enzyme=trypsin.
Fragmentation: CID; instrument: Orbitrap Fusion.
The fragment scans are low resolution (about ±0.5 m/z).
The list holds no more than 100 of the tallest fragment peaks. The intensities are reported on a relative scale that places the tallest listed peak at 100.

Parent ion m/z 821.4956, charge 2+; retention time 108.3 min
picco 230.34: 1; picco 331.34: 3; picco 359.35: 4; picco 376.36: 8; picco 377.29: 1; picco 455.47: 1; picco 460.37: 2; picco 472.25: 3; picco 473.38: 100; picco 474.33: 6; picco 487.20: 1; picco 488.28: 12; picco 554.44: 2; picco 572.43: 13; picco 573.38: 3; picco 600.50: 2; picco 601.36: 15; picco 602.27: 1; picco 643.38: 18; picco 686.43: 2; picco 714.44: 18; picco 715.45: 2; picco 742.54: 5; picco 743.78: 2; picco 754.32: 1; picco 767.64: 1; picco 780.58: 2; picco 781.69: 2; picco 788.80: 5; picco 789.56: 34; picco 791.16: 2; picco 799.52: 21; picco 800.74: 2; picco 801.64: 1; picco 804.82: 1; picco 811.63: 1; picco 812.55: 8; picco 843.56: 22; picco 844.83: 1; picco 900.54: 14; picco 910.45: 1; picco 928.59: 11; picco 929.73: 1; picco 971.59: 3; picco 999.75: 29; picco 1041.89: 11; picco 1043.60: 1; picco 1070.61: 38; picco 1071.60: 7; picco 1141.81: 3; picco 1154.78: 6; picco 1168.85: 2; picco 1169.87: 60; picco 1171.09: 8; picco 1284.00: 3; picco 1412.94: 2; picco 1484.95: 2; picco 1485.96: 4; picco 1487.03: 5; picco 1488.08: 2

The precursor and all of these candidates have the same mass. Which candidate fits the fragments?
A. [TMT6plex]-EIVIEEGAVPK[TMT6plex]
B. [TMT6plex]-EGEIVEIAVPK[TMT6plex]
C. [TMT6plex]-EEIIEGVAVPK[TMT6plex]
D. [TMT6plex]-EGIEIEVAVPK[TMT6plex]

C
A count of matched b and y ions gives 12 for A, 9 for B, 19 for C and 11 for D.

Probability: 0.99
Annotation: 473.38 y2, 1169.87 b9, 1070.61 b8, 999.75 b7, 843.56 b5, 799.52 y6, 714.44 b4, 643.38 y4, 601.36 b3, 900.54 b6, 572.43 y3, 488.28 b2, 1041.89 y8, 928.59 y7, 376.36 y1, 812.55 precursor-H2O++, 1071.60 b8 13C, 474.33 y2 13C, 1154.78 y9, 742.54 y5, 331.34 a1, 1284.00 y10, 971.59 a7, 1141.81 a9, 715.45 b4 13C, 686.43 a4, 377.29 y1 13C, 929.73 y7 13C, 602.27 b3 13C